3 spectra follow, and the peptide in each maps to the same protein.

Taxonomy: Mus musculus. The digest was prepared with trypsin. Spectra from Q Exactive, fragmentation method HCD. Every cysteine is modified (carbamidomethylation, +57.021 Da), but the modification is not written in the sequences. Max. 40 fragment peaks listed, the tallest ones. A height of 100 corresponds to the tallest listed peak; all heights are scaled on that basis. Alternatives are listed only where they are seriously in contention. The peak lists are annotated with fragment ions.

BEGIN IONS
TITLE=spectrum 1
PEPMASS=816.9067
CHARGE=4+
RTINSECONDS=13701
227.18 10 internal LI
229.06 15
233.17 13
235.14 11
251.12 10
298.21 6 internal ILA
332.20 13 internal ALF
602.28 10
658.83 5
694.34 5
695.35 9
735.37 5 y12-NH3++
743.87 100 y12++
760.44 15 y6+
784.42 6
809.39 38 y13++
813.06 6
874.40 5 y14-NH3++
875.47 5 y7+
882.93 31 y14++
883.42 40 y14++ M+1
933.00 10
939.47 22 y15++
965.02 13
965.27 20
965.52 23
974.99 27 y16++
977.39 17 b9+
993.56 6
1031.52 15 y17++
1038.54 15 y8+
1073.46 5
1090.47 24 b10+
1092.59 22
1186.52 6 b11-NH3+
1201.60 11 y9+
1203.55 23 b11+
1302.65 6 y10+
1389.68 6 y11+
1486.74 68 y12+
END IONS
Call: SELSGNMEELILALFMPSTYYDAWSLRK [0.99]

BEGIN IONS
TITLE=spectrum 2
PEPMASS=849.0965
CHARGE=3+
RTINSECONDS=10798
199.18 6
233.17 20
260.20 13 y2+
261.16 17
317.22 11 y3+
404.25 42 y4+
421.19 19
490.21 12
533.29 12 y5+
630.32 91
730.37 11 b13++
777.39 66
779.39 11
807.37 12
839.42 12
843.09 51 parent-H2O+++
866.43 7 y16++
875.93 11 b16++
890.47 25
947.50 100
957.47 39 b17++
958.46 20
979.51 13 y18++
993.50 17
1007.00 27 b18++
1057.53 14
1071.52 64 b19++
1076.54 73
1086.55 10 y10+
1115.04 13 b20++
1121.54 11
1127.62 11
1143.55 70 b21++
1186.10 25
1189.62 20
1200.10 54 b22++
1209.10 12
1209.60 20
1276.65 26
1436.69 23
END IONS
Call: MANRDLLSSVSREFSGYVESGLK [0.99]

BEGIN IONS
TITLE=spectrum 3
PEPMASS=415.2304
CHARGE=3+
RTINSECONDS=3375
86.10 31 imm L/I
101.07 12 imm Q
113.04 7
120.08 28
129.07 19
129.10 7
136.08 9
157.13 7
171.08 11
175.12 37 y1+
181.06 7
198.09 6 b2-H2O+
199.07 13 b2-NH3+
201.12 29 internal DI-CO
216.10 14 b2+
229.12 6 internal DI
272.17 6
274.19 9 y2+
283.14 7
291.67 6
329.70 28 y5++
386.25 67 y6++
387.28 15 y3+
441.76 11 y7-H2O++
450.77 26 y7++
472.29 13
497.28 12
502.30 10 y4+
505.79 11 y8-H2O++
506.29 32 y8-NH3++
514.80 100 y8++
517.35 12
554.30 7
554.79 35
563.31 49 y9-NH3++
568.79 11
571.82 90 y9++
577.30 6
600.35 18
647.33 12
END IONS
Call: TNQEIRDIVR [0.99]

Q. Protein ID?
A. Annexin A7 (Anxa7, Q07076).

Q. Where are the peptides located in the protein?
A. SELSGNMEELILALFMPSTYYDAWSLRK (216-243), TNQEIRDIVR (263-272), MANRDLLSSVSREFSGYVESGLK (361-383).

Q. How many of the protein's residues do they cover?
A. They account for 61 of the protein's 463 residues (13%).